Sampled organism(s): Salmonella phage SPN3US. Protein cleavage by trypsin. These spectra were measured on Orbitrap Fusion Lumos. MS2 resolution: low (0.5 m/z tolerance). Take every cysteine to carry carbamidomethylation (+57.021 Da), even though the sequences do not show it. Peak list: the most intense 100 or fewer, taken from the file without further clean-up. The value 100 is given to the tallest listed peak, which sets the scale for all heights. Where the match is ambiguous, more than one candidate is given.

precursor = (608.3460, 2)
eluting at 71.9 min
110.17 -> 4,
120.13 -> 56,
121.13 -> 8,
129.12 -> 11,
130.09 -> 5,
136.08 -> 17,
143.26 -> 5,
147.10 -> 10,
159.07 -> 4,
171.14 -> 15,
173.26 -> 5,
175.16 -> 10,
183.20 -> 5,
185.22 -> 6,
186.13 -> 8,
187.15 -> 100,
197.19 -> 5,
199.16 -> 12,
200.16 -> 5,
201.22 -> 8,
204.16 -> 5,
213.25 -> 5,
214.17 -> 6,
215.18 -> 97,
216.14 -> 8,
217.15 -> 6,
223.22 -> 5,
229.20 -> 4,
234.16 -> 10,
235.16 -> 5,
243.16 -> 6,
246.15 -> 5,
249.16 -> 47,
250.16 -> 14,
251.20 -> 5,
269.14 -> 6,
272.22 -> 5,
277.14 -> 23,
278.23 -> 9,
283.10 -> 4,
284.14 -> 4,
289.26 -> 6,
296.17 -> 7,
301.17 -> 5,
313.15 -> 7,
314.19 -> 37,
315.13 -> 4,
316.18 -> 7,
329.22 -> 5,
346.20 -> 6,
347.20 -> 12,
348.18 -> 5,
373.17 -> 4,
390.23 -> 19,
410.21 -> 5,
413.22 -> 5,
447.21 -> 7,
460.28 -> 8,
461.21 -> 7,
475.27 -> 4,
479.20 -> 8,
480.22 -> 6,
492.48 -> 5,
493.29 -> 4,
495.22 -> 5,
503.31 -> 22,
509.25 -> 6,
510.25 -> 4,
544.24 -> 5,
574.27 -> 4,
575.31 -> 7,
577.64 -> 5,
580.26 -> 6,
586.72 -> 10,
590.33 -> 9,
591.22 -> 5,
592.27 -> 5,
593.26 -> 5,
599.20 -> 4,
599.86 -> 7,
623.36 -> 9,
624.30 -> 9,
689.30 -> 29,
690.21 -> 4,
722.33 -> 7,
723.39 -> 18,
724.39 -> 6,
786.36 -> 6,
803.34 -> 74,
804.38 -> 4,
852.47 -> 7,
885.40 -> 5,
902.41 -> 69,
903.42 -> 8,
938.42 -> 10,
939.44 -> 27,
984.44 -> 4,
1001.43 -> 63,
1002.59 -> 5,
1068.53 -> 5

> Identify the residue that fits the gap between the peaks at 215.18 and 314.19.
The distance between the peaks is 99.01, which fits the residue mass of valine (V), 99.07.

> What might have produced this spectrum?
TLVVNWLTNR, firm, 99%

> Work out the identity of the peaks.
187.15: a2, 215.18: b2, 803.34: y6, 902.41: y7, 1001.43: y8, 314.19: b3, 689.30: y5, 503.31: y4, 390.23: y3, 175.16: y1, 903.42: y7 M+1, 296.17: b3-H2O, 786.36: y6-NH3, 289.26: y2, 509.25: b5-H2O, 197.19: b2-H2O, 885.40: y7-NH3, 413.22: b4, 272.22: y2-NH3, 1002.59: y8 M+1, 159.07: immonium W, 804.38: y6 M+1, 690.21: y5 M+1, 373.17: y3-NH3

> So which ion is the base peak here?
The peak at m/z 187.15 is a2: the first 2 residues (TL), charge 1+, minus CO.

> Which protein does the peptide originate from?
Uncharacterized protein (SPN3US_0060, G5DEF3), residues 45 to 54.

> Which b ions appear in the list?
b2, b3 and b4.